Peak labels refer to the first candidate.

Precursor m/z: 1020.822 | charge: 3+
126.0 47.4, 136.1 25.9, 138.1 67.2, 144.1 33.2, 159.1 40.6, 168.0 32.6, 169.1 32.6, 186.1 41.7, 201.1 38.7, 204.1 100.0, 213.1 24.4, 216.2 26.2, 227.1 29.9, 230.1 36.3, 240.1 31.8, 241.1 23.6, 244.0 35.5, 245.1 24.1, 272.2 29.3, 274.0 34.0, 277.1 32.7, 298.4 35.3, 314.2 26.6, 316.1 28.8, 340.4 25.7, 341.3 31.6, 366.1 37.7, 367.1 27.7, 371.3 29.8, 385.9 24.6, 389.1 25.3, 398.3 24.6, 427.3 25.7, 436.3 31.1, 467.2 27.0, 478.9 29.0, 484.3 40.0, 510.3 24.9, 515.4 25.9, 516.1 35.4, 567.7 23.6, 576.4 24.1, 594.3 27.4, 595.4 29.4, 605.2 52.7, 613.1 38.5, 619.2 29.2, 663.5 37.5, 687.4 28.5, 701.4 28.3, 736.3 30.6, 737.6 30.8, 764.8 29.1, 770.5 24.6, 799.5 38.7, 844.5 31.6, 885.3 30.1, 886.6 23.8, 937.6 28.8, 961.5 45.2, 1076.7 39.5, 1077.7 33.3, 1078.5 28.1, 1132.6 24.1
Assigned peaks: nothing assigned
Candidate: no confident match

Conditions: The biological material was derived from Mus musculus. Instrument for these spectra: Orbitrap Fusion Lumos. Low-resolution MS/MS; allow 0.5 m/z on fragment masses.